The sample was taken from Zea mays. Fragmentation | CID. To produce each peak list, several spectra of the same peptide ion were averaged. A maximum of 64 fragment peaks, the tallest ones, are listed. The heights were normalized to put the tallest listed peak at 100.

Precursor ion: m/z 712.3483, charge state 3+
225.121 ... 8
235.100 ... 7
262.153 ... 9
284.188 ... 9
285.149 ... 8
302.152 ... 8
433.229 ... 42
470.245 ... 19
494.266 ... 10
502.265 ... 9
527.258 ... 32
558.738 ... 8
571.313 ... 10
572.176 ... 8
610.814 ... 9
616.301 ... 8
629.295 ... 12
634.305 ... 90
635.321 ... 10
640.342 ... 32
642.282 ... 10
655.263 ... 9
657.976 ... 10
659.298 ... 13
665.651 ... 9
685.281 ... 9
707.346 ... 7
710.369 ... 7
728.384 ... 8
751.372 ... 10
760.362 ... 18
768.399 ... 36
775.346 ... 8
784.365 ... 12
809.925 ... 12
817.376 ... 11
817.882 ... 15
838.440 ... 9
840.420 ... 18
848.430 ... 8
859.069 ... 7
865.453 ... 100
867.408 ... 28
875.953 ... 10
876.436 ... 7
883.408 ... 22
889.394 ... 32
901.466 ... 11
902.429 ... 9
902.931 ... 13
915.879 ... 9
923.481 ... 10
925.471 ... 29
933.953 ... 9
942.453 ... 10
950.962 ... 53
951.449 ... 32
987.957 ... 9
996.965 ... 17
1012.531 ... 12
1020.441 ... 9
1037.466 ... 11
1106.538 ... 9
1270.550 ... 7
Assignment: YAPAVNYNTEFPQLGSAHR
Confidence: near certain, 99%
Could also be: nothing close
Modified residues: none | Chemical formula: C96H139N27O29 | Calculated mass: 2134.0232 Da | Share of listed intensity explained: 58% | Residues the ladder does not order: A4-V5, Y7-E10, S16-R19
Fragment matches:
b_2: 235.100
internal AVN: 285.149
y_8^2: 433.229
y_4: 470.245
b_5: 502.265
y_5: 527.258
b_6: 616.301
y_17^3: 634.305
y_6: 640.342
y_18^3: 657.976
internal PAVNYN: 659.298
y_7-NH3: 751.372
y_13^2: 760.362
y_7: 768.399
y_14^2: 817.376
y_14^2 isotope: 817.882
y_8-NH3: 848.430
y_8: 865.453
y_16^2: 902.429
y_16^2 isotope: 902.931
y_17-NH3^2: 942.453
y_17^2: 950.962
y_17^2 isotope: 951.449
y_9: 1012.531
b_11: 1270.550